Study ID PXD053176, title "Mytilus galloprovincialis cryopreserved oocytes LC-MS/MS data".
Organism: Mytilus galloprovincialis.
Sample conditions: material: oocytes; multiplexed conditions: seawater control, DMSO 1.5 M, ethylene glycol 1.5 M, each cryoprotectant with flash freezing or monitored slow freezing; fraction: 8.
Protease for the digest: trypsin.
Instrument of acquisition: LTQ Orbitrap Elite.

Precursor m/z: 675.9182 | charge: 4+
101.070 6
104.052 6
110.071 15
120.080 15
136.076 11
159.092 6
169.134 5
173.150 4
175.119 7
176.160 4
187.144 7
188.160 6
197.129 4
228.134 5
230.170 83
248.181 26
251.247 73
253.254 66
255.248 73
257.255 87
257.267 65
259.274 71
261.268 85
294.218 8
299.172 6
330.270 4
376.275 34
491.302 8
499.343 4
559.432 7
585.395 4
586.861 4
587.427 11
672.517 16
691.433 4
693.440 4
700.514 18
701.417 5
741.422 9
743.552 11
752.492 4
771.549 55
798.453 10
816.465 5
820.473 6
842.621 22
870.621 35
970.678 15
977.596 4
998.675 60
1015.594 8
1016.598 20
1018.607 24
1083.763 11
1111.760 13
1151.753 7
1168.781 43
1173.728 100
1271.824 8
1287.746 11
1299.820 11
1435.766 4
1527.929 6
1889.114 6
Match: (tmt)-K(tmt)LAVQLGMLDPVEK(tmt)DK(tmt) (99%)
Molecular formula: C111[13C]16H218N24[15N]4O32S; Mass error: +0.2 ppm; Explained intensity: 45%; Backbone bonds with an ion: 12 of 15; Species: Mytilus galloprovincialis; Measured neutral mass: 2699.644 Da; Residues the ladder does not order: L9-D10, P11-V12, E13-K14
Ions assigned: 1173.73 y6; 230.17 cleaved tag; 998.68 b5; 771.55 b3; 1168.78 b7; 870.62 b4; 376.28 y1; 842.62 a4; 700.51 b2; 672.52 a2; 970.68 a5; 1111.76 b6; 1083.76 a6; 743.55 a3; 587.43 b1; 1299.82 b8; 798.45 internal PVEK(tmt)D; 491.30 y2; 294.22 b1 2+; 1271.82 a8; 559.43 a1; 1151.75 b7-NH3; 101.07 immonium Q; 104.05 immonium M; 1527.93 b10; 299.17 internal AVQ; 701.42 y8 2+; 977.60 y4